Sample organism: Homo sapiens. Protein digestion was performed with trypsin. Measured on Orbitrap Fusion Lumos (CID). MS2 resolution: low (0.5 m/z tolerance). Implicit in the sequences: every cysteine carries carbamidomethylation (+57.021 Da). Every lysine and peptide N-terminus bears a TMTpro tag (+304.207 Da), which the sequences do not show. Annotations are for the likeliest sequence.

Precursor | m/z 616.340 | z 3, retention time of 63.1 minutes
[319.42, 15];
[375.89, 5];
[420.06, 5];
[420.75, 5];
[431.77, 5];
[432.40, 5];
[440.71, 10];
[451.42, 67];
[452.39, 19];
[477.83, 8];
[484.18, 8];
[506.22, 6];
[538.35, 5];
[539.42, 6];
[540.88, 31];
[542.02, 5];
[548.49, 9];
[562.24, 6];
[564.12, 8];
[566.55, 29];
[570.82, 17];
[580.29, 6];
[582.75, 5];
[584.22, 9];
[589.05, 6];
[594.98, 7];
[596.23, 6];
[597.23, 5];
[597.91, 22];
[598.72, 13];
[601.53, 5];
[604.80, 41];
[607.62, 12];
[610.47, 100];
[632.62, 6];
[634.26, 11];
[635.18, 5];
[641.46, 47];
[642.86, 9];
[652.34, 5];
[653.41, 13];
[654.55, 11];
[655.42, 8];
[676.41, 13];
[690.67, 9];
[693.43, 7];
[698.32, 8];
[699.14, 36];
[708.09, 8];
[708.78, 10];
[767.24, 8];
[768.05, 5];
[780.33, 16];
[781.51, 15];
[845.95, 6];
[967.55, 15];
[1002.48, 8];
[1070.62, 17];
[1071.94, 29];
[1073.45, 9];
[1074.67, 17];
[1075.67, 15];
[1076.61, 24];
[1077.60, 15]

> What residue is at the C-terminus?
Lysine, K.

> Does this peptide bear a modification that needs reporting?
No, nothing to report.

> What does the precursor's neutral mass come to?
The calculation (m/z − 1.00728) × 3 returns 1845.998 Da.

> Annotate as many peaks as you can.
451.42 -> y1, 653.41 -> y3, 440.71 -> y5^2, 642.86 -> y8^2, 676.41 -> b3, 967.55 -> b5, 484.18 -> b5^2, 540.88 -> b6^2, 597.91 -> b7^2, 641.46 -> b8^2, 699.14 -> b9^2, 431.77 -> y5-H2O^2, 610.47 -> precursor-H2O^3, 452.39 -> y1 isotope

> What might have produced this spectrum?
#1 EEIYQLNSDK, secure

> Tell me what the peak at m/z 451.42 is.
Ion y1 is the peak at m/z 451.42: the last residue (K), charge 1+.

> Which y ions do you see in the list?
y1, y3, y5 and y8.

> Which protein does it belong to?
Alpha-methylacyl-CoA racemase (AMACR, Q9UHK6), residues 362 to 371.

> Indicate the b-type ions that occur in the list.
b3, b5, b6, b7, b8 and b9.